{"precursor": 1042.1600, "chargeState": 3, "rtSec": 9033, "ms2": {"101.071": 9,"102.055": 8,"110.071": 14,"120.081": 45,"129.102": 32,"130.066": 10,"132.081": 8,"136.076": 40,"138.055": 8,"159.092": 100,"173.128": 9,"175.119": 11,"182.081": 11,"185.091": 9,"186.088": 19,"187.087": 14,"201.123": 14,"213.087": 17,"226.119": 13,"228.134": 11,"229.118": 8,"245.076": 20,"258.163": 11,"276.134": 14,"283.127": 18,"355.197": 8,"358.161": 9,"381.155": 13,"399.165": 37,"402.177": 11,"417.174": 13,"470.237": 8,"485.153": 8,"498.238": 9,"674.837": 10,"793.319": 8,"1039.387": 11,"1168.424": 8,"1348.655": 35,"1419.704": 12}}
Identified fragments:
- 1348.655: y12
- 674.837: y12^2
- 1419.704: y13
- 417.174: b3
- 129.102: y1-H2O
- 213.087: b2-H2O
- 399.165: b3-H2O
- 498.238: b4-H2O
- 102.055: a1
- 201.123: int(VE-CO)
- 228.134: int(QV)
- 229.118: int(VE)
- 245.076: int(ED)
- 276.134: int(FQ)
- 358.161: int(VEE)
- 101.071: Q immonium
- 120.081: F immonium
- 159.092: W immonium
Rank 1: ETWVEEDELFQVQAAPDEDSTTNITKK with an M+1 precursor, 60%; another sequence or form, 40%

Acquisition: The analysed material came from Homo sapiens. The sample: material: peripheral blood mononuclear cells; treatment: untreated control; extract: nuclear proteins; method: Q Exactive LC-MS/MS. Proteins were digested with trypsin. Precursor fragmentation: HCD.